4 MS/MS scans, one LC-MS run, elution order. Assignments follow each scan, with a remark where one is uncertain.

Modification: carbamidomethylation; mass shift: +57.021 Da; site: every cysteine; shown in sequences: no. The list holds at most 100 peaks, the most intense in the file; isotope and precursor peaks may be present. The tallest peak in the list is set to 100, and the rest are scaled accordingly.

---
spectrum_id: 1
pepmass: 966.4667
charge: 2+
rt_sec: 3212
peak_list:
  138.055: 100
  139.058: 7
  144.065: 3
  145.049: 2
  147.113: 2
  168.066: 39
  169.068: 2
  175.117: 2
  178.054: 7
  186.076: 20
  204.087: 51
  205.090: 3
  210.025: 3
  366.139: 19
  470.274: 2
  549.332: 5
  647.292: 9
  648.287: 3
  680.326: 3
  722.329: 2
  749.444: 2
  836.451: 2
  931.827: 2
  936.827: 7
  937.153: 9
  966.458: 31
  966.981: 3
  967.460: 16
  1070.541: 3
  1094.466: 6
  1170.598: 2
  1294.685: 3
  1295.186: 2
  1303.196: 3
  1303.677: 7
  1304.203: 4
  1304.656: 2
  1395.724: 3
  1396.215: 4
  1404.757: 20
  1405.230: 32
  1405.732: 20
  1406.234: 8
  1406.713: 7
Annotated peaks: none made
Possible sequences: no confident match

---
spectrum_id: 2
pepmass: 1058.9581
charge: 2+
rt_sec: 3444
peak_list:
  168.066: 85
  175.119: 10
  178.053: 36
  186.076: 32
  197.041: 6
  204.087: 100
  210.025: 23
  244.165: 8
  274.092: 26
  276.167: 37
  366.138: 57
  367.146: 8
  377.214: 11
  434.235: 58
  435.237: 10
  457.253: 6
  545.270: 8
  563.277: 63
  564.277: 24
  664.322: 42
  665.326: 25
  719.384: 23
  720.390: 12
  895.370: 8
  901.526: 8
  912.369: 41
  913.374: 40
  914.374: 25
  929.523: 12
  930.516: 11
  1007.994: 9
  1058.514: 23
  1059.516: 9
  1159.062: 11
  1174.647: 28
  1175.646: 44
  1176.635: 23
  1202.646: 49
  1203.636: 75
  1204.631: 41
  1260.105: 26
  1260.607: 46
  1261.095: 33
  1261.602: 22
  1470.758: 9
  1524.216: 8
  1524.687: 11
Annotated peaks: none made
Possible sequences: none found

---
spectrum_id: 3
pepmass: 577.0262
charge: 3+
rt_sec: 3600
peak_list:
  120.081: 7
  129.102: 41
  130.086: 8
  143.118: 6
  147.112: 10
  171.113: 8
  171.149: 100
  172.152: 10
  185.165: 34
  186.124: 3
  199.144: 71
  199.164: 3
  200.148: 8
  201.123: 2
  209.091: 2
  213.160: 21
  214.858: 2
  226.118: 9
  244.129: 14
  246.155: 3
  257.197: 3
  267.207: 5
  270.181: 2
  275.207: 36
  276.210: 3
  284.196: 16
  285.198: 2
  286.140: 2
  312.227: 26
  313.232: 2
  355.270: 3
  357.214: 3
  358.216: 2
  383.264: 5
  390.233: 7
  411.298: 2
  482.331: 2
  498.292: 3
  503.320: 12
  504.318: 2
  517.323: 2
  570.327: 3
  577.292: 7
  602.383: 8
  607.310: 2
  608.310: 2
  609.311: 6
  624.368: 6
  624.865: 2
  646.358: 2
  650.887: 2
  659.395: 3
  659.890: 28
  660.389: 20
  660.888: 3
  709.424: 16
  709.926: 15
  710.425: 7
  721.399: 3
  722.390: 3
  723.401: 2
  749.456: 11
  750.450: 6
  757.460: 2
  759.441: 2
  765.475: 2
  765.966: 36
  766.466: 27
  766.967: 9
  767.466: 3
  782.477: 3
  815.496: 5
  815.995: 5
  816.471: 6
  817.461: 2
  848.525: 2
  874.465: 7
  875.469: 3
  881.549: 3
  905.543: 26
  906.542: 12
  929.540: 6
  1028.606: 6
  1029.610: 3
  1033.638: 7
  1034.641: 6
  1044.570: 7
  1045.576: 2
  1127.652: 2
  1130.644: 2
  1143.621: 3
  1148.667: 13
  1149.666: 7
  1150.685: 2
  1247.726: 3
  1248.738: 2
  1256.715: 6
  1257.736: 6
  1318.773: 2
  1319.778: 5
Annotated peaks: none made
Possible sequences: not identified

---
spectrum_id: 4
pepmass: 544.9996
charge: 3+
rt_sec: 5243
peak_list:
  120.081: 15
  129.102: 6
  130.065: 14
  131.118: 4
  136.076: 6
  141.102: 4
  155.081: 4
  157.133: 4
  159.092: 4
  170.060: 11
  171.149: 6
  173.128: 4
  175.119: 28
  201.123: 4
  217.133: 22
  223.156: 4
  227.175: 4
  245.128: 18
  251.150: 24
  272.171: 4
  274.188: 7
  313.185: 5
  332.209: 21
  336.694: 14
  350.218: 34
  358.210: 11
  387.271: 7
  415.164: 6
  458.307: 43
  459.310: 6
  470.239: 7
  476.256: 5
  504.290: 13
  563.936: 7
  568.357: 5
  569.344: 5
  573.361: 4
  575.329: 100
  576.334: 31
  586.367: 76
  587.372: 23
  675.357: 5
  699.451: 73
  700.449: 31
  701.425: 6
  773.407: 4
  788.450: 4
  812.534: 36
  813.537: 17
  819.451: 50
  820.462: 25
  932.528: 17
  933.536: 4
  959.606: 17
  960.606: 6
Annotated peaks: none made
Possible sequences: unassigned
Seems to contain ions of: HLVPGAPFLLQALVR (3+, m/z 544.33): 175.119: y1, 251.150: b2, 274.188: y2, 350.218: b3, 387.271: y3, 458.307: y4, 504.290: b5, 575.329: b6, 586.367: y5, 699.451: y6, 812.534: y7, 819.451: b8, 959.606: y8

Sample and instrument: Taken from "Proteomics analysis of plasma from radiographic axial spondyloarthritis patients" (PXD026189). Sample origin: Homo sapiens. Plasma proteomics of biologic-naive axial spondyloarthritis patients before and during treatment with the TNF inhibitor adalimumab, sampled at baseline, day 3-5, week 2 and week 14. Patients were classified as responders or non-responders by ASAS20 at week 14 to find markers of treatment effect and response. The proteins were cleaved with trypsin. For these measurements the instrument was Q Exactive HF.